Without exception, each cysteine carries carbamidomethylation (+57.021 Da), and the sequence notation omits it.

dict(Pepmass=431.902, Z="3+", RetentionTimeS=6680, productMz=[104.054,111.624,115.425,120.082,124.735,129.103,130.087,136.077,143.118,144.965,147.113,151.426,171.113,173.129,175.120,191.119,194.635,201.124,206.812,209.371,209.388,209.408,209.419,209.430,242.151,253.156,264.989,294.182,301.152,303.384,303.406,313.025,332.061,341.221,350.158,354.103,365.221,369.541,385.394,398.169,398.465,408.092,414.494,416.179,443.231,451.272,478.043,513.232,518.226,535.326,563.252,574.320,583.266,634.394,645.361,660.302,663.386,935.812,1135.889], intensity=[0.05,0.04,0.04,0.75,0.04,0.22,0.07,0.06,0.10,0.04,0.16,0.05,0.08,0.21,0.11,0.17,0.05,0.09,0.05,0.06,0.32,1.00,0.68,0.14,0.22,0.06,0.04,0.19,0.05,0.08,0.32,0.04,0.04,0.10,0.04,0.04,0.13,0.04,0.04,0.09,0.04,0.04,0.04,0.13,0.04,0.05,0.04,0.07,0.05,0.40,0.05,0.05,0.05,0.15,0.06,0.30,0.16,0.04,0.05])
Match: DGKDPFVGLAFK [very strong]
Formula: C61H92N14O17
Calculated monoisotopic mass: 1292.6765 Da
Intensity explained: 38%
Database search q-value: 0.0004
Species: Drosophila melanogaster
Neutral mass: 1292.684 Da
Order not shown by the fragments: D1-K3, G8-L9
Marked peaks: 120.082 is imm(F), 535.326 is y5+, 660.302 is b6+, 242.151 is int GLA, 129.103 is y1-H2O+, 294.182 is y2+, 147.113 is y1+, 634.394 is y6+, 416.179 is b4+, 365.221 is y3+, 341.221 is int VGLA, 398.169 is b4-H2O+, 513.232 is b5+, 130.087 is y1-NH3+, 301.152 is b3+

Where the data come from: The sample under study is from Drosophila melanogaster. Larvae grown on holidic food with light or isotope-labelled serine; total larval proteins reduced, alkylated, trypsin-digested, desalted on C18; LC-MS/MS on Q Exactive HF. Cleaved with trypsin. Dissociation method: HCD.